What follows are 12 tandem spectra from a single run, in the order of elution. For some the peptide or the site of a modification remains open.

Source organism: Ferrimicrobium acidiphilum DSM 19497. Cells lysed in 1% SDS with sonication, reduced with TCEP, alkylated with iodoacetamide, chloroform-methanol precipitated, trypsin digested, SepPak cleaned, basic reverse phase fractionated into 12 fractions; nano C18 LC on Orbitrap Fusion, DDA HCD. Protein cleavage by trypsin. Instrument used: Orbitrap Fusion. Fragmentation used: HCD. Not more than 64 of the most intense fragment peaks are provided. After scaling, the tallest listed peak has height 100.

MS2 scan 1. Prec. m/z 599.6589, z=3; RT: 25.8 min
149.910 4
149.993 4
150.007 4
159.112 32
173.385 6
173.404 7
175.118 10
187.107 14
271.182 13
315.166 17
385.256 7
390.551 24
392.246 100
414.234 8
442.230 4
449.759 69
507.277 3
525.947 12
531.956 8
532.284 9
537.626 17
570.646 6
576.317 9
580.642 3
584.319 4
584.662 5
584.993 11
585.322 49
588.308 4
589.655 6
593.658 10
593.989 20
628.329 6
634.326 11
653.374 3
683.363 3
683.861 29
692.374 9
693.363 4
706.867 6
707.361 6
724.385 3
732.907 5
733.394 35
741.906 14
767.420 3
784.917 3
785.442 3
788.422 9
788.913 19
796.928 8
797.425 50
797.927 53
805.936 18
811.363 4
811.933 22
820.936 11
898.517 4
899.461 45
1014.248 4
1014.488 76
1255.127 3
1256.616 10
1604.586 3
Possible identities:
- SVQVVDRDDLERPLR: very high
Elemental formula: C75H129N25O26
Error: +0.5 ppm
Bonds covered: 11 of 14
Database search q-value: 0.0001
Peak identities:
149.910 4 unknown
149.993 4 unknown
150.007 4 unknown
159.112 32 a(2)
173.385 6 unknown
173.404 7 unknown
175.118 10 y(1)
187.107 14 b(2)
271.182 13 y(4)²⁺
315.166 17 b(3)
385.256 7 y(3)
390.551 24 unknown
392.246 100 y(6)²⁺
414.234 8 b(4)
442.230 4 QVVD internal
449.759 69 y(7)²⁺
507.277 3 y(8)²⁺
525.947 12 unknown
531.956 8 unknown
532.284 9 unknown
537.626 17 y(13)³⁺
570.646 6 y(14)³⁺
576.317 9 y(9)-H2O²⁺
580.642 3 unknown
584.319 4 unknown
584.662 5 unknown
584.993 11 unknown
585.322 49 y(9)²⁺
588.308 4 unknown
589.655 6 unknown
593.658 10 p-H2O³⁺
593.989 20 p-NH3³⁺
628.329 6 b(6)
634.326 11 y(10)-NH3²⁺
653.374 3 y(5)-NH3
683.363 3 y(11)-H2O²⁺
683.861 29 y(11)-NH3²⁺
692.374 9 y(11)²⁺
693.363 4 unknown
706.867 6 b(12)²⁺
707.361 6 unknown
724.385 3 unknown
732.907 5 y(12)-H2O²⁺
733.394 35 y(12)-NH3²⁺
741.906 14 y(12)²⁺
767.420 3 unknown
784.917 3 unknown
785.442 3 unknown
788.422 9 unknown
788.913 19 unknown
796.928 8 y(13)-H2O²⁺
797.425 50 y(13)-NH3²⁺
797.927 53 y(13)-NH3²⁺ isotope
805.936 18 y(13)²⁺
811.363 4 unknown
811.933 22 b(14)²⁺
820.936 11 unknown
898.517 4 y(7)
899.461 45 b(8)
1014.248 4 unknown
1014.488 76 b(9)
1255.127 3 unknown
1256.616 10 b(11)
1604.586 3 unknown

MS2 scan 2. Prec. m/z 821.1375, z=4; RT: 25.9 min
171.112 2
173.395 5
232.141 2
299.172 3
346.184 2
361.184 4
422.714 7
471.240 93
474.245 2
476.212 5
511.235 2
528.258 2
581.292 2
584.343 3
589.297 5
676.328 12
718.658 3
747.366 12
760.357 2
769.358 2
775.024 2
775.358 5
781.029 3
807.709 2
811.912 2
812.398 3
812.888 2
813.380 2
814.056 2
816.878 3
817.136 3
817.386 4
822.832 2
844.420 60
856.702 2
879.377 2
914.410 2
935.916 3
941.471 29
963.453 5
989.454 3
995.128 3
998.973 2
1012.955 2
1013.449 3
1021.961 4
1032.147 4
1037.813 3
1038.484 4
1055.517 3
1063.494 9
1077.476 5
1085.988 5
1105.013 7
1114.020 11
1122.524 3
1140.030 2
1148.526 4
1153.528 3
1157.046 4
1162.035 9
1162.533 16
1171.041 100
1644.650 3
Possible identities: no peptide assigned

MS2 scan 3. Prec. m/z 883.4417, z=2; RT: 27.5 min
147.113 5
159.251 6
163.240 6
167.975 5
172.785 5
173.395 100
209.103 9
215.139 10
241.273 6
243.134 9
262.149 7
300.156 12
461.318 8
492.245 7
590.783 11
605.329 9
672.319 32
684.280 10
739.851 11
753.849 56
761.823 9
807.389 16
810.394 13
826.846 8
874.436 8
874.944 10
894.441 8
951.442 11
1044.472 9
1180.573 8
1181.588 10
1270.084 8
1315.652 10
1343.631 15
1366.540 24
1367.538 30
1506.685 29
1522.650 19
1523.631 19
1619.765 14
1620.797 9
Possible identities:
- HAEITLRDDEYYIK: moderate
Peak identities:
147.113 5 y(1)
159.251 6 unknown
163.240 6 unknown
167.975 5 unknown
172.785 5 unknown
173.395 100 unknown
209.103 9 b(2)
215.139 10 unknown
241.273 6 unknown
243.134 9 unknown
262.149 7 unknown
300.156 12 unknown
461.318 8 unknown
492.245 7 unknown
590.783 11 b(10)²⁺
605.329 9 unknown
672.319 32 b(11)²⁺
684.280 10 unknown
739.851 11 unknown
753.849 56 b(12)²⁺
761.823 9 unknown
807.389 16 unknown
810.394 13 b(13)²⁺
826.846 8 unknown
874.436 8 p-H2O²⁺
874.944 10 p-NH3²⁺
894.441 8 unknown
951.442 11 unknown
1044.472 9 unknown
1180.573 8 b(10)
1181.588 10 unknown
1270.084 8 unknown
1315.652 10 y(10)
1343.631 15 b(11)
1366.540 24 unknown
1367.538 30 unknown
1506.685 29 b(12)
1522.650 19 unknown
1523.631 19 unknown
1619.765 14 b(13)
1620.797 9 unknown

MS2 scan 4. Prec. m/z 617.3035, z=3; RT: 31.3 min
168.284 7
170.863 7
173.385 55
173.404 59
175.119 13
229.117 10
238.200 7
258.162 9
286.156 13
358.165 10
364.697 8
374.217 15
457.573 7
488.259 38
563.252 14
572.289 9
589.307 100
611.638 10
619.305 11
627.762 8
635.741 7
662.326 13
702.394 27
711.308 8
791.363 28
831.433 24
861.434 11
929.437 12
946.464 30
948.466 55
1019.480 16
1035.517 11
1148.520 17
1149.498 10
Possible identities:
- LSSM[+15.9949]QVEIDELTNAQR: very high
Elemental formula: C75H128N22O30S
Error: -0.0 ppm
Bonds covered: 10 of 15
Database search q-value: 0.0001
Peak identities:
168.284 7 unknown
170.863 7 unknown
173.385 55 unknown
173.404 59 unknown
175.119 13 y(1)
229.117 10 VE internal
238.200 7 unknown
258.162 9 unknown
286.156 13 y(2)-NH3
358.165 10 EID internal
364.697 8 unknown
374.217 15 y(3)
457.573 7 unknown
488.259 38 y(4)
563.252 14 b(5)
572.289 9 y(5)-NH3
589.307 100 y(5)
611.638 10 p-NH3³⁺
619.305 11 unknown
627.762 8 unknown
635.741 7 unknown
662.326 13 b(6)
702.394 27 y(6)
711.308 8 unknown
791.363 28 b(7)
831.433 24 y(7)
861.434 11 unknown
929.437 12 y(8)-NH3
946.464 30 y(8)
948.466 55 unknown
1019.480 16 b(9)
1035.517 11 unknown
1148.520 17 b(10)
1149.498 10 unknown

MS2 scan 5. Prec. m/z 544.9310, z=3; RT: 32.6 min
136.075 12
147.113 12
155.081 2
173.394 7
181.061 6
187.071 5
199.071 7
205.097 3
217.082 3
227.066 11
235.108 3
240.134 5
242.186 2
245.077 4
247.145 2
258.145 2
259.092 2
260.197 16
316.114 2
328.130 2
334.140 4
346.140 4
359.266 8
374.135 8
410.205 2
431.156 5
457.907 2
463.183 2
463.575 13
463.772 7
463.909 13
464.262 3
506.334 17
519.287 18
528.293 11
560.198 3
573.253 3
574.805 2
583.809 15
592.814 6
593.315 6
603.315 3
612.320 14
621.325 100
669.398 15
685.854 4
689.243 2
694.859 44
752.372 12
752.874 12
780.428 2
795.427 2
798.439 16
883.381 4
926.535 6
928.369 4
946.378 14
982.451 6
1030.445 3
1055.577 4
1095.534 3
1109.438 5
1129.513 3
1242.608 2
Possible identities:
- EDFGEEKEYFVLK: very high
Elemental formula: C76H109N15O25
Error: -0.4 ppm
Bonds covered: 12 of 12
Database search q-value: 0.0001
Peak identities:
136.075 12 Imm-Y
147.113 12 y(1)
155.081 2 unknown
173.394 7 unknown
181.061 6 unknown
187.071 5 GE internal
199.071 7 unknown
205.097 3 FG internal
217.082 3 a(2)
227.066 11 b(2)-H2O
235.108 3 unknown
240.134 5 EK-H2O internal
242.186 2 y(2)-H2O
245.077 4 b(2)
247.145 2 FV internal
258.145 2 EK internal
259.092 2 EE internal
260.197 16 y(2)
316.114 2 GEE internal
328.130 2 unknown
334.140 4 FGE internal
346.140 4 unknown
359.266 8 y(3)
374.135 8 b(3)-H2O
410.205 2 YFV internal
431.156 5 b(4)-H2O
457.907 2 unknown
463.183 2 FGEE internal
463.575 13 y(11)³⁺
463.772 7 y(7)²⁺
463.909 13 y(11)³⁺ isotope
464.262 3 unknown
506.334 17 y(4)
519.287 18 y(8)-H2O²⁺
528.293 11 y(8)²⁺
560.198 3 b(5)-H2O
573.253 3 unknown
574.805 2 unknown
583.809 15 y(9)-H2O²⁺
592.814 6 y(9)²⁺
593.315 6 y(9)²⁺ isotope
603.315 3 unknown
612.320 14 y(10)-H2O²⁺
621.325 100 y(10)²⁺
669.398 15 y(5)
685.854 4 y(11)-H2O²⁺
689.243 2 b(6)-H2O
694.859 44 y(11)²⁺
752.372 12 y(12)²⁺
752.874 12 y(12)²⁺ isotope
780.428 2 y(6)-H2O
795.427 2 unknown
798.439 16 y(6)
883.381 4 unknown
926.535 6 y(7)
928.369 4 unknown
946.378 14 b(8)-H2O
982.451 6 unknown
1030.445 3 unknown
1055.577 4 y(8)
1095.534 3 unknown
1109.438 5 b(9)-H2O
1129.513 3 unknown
1242.608 2 unknown

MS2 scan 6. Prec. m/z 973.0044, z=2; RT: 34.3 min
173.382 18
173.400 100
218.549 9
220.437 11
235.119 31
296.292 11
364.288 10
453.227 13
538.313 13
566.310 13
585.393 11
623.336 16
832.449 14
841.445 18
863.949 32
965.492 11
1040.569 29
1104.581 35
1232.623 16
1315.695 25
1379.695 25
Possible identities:
- AFPHIFQPLSAM[+15.9949]NSQIK: high
Elemental formula: C89H137N23O24S
Error: +0.8 ppm
Bonds covered: 5 of 16
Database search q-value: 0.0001
Peak identities:
173.382 18 unknown
173.400 100 unknown
218.549 9 unknown
220.437 11 unknown
235.119 31 unknown
296.292 11 unknown
364.288 10 unknown
453.227 13 b(4)
538.313 13 a(5)
566.310 13 b(5)
585.393 11 unknown
623.336 16 PHIFQ internal
832.449 14 unknown
841.445 18 b(7)
863.949 32 y(15)²⁺
965.492 11 unknown
1040.569 29 y(10)-CH4SO
1104.581 35 y(10)
1232.623 16 y(11)
1315.695 25 y(12)-CH4SO
1379.695 25 y(12)

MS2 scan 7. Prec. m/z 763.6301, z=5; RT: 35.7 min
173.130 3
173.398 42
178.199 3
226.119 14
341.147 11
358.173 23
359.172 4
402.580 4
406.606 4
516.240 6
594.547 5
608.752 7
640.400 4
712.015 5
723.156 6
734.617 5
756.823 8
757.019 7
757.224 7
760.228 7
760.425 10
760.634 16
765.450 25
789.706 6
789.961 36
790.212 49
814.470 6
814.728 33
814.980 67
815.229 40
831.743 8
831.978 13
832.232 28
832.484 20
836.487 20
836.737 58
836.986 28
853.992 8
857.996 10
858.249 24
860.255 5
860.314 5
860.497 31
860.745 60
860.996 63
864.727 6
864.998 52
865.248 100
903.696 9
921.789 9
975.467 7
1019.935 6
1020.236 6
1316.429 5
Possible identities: unassigned

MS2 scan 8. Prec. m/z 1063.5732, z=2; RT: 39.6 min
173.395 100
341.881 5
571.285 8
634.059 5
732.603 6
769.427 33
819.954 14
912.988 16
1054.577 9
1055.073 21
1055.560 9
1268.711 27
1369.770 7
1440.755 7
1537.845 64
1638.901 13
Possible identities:
- STIWTPATPLHYALATGGLR: high
Elemental formula: C98H152N26O27
Error: -0.1 ppm
Bonds covered: 5 of 19
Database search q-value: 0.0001
Peak identities:
173.395 100 unknown
341.881 5 unknown
571.285 8 b(5)-H2O
634.059 5 unknown
732.603 6 unknown
769.427 33 y(15)²⁺
819.954 14 y(16)²⁺
912.988 16 y(17)²⁺
1054.577 9 p-H2O²⁺
1055.073 21 p-NH3²⁺
1055.560 9 unknown
1268.711 27 y(12)
1369.770 7 y(13)
1440.755 7 unknown
1537.845 64 y(15)
1638.901 13 y(16)

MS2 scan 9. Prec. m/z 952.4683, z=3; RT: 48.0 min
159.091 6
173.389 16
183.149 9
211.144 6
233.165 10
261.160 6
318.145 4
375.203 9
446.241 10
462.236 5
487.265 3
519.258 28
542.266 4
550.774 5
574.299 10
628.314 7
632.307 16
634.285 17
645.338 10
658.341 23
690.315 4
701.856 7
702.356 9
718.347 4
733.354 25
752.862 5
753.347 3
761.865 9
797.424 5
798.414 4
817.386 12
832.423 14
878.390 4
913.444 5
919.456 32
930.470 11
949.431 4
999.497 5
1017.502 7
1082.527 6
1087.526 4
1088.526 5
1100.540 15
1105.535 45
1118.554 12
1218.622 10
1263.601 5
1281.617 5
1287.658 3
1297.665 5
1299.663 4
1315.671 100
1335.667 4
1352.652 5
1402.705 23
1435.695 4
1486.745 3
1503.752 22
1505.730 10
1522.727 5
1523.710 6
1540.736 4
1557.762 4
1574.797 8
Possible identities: unidentified

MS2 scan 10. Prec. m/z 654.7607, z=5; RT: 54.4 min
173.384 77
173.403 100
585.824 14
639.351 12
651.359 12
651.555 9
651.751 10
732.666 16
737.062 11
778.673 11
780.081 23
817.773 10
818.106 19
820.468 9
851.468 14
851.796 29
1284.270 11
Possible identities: unidentified

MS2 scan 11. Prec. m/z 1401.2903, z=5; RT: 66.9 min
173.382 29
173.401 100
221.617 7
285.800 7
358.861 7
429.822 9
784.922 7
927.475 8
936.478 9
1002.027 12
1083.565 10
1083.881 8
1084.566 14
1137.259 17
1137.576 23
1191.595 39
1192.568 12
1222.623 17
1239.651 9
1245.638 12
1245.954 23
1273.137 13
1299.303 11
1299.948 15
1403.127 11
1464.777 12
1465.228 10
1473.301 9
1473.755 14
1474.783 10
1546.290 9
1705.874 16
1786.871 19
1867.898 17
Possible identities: unidentified

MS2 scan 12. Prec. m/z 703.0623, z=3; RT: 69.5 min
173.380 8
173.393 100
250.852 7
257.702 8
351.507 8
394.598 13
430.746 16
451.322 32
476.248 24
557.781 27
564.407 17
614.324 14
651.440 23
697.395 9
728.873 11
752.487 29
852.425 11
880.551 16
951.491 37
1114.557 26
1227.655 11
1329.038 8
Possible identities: no confident match